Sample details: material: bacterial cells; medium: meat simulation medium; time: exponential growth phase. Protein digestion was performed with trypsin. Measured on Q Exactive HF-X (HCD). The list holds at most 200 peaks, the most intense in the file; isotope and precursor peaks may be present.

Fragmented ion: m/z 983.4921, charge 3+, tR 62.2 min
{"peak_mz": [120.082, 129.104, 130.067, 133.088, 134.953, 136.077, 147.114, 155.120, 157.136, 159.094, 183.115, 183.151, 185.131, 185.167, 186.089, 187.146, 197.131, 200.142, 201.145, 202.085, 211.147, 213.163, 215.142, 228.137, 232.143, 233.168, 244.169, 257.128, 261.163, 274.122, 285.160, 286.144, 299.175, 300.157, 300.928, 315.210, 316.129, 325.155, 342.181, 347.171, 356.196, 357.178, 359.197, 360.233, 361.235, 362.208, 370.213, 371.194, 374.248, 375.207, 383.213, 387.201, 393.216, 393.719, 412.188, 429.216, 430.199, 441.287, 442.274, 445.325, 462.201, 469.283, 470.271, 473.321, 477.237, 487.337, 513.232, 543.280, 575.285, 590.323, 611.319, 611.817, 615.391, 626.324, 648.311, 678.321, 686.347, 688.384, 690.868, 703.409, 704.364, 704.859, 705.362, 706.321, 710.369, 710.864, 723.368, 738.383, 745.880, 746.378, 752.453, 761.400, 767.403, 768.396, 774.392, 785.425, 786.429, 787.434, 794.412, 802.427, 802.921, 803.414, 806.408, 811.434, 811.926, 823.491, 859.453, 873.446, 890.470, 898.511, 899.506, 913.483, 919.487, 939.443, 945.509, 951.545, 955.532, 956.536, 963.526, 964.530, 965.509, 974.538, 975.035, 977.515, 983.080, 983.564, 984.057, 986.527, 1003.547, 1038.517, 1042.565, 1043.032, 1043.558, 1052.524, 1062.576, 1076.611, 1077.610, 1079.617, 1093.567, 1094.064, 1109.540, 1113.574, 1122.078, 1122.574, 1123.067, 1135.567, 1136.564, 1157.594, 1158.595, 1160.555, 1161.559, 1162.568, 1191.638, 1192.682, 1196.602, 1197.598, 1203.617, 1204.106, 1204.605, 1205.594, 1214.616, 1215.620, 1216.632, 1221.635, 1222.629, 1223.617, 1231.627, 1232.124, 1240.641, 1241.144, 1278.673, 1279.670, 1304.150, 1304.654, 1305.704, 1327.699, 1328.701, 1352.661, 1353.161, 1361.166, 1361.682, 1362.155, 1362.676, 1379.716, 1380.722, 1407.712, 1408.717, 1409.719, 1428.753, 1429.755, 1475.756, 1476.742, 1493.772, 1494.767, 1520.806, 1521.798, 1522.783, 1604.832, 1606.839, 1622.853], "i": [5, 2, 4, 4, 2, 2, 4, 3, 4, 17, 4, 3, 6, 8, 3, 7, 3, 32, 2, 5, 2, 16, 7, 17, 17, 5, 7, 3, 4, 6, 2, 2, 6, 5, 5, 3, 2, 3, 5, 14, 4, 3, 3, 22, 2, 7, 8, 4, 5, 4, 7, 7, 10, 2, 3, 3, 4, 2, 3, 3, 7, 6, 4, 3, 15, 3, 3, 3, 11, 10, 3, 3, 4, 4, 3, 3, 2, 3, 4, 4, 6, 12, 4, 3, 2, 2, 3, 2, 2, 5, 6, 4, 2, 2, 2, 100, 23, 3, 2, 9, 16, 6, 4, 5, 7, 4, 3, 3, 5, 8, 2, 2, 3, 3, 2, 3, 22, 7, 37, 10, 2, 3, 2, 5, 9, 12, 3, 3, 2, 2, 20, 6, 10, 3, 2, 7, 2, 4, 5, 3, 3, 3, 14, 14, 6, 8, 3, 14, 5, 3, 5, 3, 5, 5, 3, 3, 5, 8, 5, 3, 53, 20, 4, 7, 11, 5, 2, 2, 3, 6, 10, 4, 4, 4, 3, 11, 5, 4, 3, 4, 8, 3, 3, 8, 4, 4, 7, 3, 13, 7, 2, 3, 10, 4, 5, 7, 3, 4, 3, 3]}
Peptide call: NINSNYGTMQDFEELLQQAHQLNLK - confident
Modified residues: none
Chemical formula: C127H198N36O43S
Calculated mass: 2947.4134 Da
Share of listed intensity explained: 16%
Cleavages seen: 18 of 24
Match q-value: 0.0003
Precursor neutral mass: 2947.454 Da
Order taken from the database: N1-I2, D11-L15, N23-L24
Fragment ions: {"120.082": "imm F", "129.104": "y1-H2O", "136.077": "imm Y", "147.114": "y1", "200.142": "a2", "201.145": "a2+i", "228.137": "b2", "244.169": "y4^2", "325.155": "b3-NH3", "342.181": "b3", "374.248": "y3", "412.188": "b4-NH3", "429.216": "b4", "487.337": "y4", "615.391": "y5", "706.321": "b6", "752.453": "y6", "823.491": "y7", "913.483": "y15^2", "951.545": "y8", "977.515": "y16^2", "1043.032": "y17^2", "1062.576": "y9-NH3", "1079.617": "y9", "1093.567": "y18^2", "1094.064": "y18^2+i", "1113.574": "y19-NH3^2", "1122.078": "y19^2", "1122.574": "y19^2+i", "1123.067": "y19^2+2i", "1192.682": "y10", "1203.617": "y20^2", "1304.150": "y22^2", "1304.654": "y22^2+i", "1352.661": "y23-NH3^2", "1353.161": "y23-NH3^2+i", "1361.166": "y23^2", "1408.717": "y24-H2O^2"}